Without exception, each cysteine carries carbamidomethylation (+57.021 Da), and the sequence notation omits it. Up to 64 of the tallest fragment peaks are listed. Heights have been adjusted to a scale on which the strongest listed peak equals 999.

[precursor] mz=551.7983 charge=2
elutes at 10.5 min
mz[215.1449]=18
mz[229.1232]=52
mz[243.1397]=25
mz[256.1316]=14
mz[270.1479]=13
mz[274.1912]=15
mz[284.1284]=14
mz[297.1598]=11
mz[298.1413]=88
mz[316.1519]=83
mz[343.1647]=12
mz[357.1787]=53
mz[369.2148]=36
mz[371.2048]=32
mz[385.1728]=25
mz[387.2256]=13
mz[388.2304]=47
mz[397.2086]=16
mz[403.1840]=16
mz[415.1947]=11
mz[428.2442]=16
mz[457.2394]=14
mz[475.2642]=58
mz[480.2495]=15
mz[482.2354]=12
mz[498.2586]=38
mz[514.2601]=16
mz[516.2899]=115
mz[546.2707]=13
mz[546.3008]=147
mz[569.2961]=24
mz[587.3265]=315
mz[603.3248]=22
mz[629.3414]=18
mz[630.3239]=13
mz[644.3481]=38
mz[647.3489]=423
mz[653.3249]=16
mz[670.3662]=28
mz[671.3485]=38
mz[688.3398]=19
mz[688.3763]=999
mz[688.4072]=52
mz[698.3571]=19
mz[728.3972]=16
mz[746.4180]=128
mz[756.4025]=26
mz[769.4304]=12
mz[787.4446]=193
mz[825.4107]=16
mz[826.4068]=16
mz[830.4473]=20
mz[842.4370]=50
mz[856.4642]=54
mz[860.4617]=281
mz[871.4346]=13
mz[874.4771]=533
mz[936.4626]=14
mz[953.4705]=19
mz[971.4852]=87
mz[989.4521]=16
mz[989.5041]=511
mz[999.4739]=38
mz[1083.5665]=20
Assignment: IDSVTAQNVR [0.99]
Mods: none
Precursor error: +3.8 ppm
Share of listed intensity explained: 64%
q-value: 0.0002
Observed mass: 1101.582 Da
Stretches of unproven order: V9-R10
Peak assignments:
* 274.1912 = y2
* 298.1413 = b3-H2O
* 316.1519 = b3
* 371.2048 = y3-NH3
* 388.2304 = y3
* 397.2086 = b4-H2O
* 403.1840 = internal DSVT
* 415.1947 = internal TAQN
* 498.2586 = b5-H2O
* 516.2899 = y4
* 569.2961 = b6-H2O
* 587.3265 = y5
* 670.3662 = y6-H2O
* 671.3485 = y6-NH3
* 688.3763 = y6
* 769.4304 = y7-H2O
* 787.4446 = y7
* 856.4642 = y8-H2O
* 874.4771 = y8
* 971.4852 = y9-H2O
* 989.5041 = y9

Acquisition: Digestion enzyme: trypsin. Recorded on timsTOF Pro.